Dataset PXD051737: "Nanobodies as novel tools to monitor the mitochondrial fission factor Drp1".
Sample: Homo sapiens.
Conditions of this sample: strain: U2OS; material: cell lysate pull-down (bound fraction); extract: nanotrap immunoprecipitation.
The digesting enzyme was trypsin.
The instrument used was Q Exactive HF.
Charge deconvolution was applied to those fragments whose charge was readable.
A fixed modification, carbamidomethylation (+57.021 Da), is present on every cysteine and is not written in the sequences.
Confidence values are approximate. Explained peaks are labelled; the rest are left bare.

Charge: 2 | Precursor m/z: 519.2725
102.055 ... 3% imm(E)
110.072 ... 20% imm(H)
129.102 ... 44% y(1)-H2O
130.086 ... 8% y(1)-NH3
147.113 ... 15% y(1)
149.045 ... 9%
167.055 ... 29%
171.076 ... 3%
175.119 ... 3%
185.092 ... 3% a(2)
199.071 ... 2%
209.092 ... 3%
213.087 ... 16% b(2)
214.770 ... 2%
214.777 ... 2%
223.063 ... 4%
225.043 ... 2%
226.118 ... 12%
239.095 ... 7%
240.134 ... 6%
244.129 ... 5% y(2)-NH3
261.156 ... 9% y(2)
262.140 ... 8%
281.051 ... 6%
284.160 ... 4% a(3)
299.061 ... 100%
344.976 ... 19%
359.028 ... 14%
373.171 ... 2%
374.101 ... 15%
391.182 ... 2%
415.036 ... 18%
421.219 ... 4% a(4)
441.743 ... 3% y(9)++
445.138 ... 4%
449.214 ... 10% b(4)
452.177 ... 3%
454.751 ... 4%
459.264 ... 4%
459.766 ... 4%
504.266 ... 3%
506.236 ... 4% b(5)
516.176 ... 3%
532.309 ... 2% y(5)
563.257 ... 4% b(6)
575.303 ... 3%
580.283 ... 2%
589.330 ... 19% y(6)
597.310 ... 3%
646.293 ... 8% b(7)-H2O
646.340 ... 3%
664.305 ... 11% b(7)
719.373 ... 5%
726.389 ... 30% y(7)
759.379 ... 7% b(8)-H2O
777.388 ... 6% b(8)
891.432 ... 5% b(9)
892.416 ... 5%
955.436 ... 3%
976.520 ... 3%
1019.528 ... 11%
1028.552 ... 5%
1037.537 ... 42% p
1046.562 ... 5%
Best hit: (+26.02)-EGVHGGTLNK
Estimated probability: 80%
Runners-up: something unlisted (20%)
Observed mass: 1036.530 Da